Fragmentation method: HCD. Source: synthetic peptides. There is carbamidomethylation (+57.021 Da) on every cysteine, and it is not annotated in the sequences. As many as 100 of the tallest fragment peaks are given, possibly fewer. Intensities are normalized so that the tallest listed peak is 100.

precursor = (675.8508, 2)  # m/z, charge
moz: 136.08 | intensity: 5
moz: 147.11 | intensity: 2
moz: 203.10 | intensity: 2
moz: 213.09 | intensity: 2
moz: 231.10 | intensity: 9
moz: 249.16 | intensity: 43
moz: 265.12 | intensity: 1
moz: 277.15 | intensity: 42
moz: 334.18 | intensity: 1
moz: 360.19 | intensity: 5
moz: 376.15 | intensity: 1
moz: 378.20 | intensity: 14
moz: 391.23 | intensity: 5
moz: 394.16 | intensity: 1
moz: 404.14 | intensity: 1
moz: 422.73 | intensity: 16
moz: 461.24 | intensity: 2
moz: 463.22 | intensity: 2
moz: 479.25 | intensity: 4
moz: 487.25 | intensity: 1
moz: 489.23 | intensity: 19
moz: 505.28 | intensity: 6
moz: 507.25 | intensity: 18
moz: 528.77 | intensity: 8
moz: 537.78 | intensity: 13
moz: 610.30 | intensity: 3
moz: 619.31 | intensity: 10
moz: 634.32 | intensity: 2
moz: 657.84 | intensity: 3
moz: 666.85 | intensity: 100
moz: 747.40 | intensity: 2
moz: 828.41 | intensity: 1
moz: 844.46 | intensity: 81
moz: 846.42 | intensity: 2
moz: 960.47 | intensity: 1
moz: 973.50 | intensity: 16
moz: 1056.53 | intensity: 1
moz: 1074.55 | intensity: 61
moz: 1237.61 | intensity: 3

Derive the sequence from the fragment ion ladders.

The precursor at m/z 675.8508, charge 2+, has a neutral mass of 1349.687 Da.

y ions, from the C-terminus, starting at water plus a proton (19.018):
y1 147.11: +128.09 = K
y3 391.23: +244.12 = a gap that could be F + P, or L/I + M
y4 505.28: +114.05 = N
y5 634.32: +129.04 = E
y6 747.40: +113.08 = L/I
y7 844.46: +97.06 = P
y8 973.50: +129.04 = E
y9 1074.55: +101.05 = T
y10 1237.61: +163.06 = Y
From the final y ion to the full peptide (MH+): 113.08 = L/I

We read the b series from the N-terminus, starting from a proton (1.007):
b2 277.15: +276.14 = a gap that could be L/I + Y
b3 378.20: +101.05 = T
b4 507.25: +129.05 = E
b? 846.42: +339.17 = an unread stretch
b? 960.47: +114.05 = N
What is left from the last b ion to MH+ less water: 372.21 = an unread stretch

That gives LYTEPLEN(244.12 Da)K; these steps do not settle the rest. Each L may be isoleucine.

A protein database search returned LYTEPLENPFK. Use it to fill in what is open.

- PF: calculated 244.121, observed 244.12
Whole peptide: calculated 1349.687 Da, measured 1349.687.

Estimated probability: 99%
Peak labels:
| m/z | ion |
|---|---|
| 136.08 | imm(Y) |
| 147.11 | y1 |
| 203.10 | int TE-CO |
| 213.09 | int TE-H2O |
| 231.10 | int TE |
| 249.16 | a2 |
| 265.12 | int YT |
| 277.15 | b2 |
| 360.19 | b3-H2O |
| 376.15 | int YTE-H2O |
| 378.20 | b3 |
| 391.23 | y3 |
| 394.16 | int YTE |
| 422.73 | y7++ |
| 479.25 | a4 |
| 487.25 | y8++ |
| 489.23 | b4-H2O |
| 505.28 | y4 |
| 507.25 | b4 |
| 528.77 | y9-H2O++ |
| 537.78 | y9++ |
| 610.30 | y10-H2O++ |
| 619.31 | y10++ |
| 634.32 | y5 |
| 666.85 | precursor-H2O++ |
| 747.40 | y6 |
| 828.41 | b7-H2O |
| 844.46 | y7 |
| 846.42 | b7 |
| 960.47 | b8 |
| 973.50 | y8 |
| 1074.55 | y9 |
| 1237.61 | y10 |